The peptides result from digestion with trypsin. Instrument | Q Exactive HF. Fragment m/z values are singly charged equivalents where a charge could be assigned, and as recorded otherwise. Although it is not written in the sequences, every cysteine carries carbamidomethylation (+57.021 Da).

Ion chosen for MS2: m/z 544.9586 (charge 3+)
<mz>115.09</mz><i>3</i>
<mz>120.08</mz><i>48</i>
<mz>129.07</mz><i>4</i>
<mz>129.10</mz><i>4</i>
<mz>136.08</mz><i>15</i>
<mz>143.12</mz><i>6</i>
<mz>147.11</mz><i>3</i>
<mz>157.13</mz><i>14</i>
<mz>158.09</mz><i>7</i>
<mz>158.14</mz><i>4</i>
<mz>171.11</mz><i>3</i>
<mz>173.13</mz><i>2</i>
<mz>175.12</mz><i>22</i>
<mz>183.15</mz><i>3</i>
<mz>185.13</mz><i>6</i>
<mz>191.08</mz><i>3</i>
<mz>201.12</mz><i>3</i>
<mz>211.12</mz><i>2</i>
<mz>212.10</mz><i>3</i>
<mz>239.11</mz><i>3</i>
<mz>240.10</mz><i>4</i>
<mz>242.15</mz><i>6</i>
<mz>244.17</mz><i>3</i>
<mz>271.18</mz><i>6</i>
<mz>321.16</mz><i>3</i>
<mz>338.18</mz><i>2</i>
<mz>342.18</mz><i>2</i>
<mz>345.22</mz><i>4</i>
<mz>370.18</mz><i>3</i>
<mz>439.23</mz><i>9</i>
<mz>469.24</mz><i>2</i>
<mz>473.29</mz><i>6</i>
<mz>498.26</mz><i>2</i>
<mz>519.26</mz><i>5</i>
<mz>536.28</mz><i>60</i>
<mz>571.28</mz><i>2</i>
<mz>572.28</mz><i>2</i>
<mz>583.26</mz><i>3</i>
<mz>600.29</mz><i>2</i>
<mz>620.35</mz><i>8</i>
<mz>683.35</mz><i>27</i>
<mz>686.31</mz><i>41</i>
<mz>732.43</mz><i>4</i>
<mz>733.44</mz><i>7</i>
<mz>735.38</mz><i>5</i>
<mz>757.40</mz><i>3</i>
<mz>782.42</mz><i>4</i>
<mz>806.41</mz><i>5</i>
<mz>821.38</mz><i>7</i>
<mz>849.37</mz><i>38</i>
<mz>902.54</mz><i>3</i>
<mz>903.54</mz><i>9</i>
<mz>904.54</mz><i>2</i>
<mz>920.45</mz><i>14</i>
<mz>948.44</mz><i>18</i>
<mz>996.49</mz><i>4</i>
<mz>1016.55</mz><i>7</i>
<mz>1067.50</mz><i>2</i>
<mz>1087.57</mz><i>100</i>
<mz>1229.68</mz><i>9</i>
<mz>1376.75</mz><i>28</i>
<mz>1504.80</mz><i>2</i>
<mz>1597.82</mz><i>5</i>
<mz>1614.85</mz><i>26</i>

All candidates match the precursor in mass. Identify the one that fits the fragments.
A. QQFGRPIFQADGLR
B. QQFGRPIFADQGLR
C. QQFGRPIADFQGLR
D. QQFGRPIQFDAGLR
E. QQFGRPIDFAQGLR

Answer: C
Matching b and y ions: 7 for A, 8 for B, 10 for C, 7 for D and 8 for E.

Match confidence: 0.99
Fragment annotation: 120.08 Imm-F, 158.09 y1-NH3, 175.12 y1, 239.11 b2-H2O, 240.10 b2-NH3, 271.18 y2-NH3, 345.22 y3, 473.29 y4, 498.26 b9-H2O++, 572.28 b10-NH3++, 600.29 b5-NH3, 620.35 y5, 735.38 y6, 806.41 y7, 996.49 b9-NH3, 1016.55 y9, 1229.68 y11, 1376.75 y12, 1504.80 y13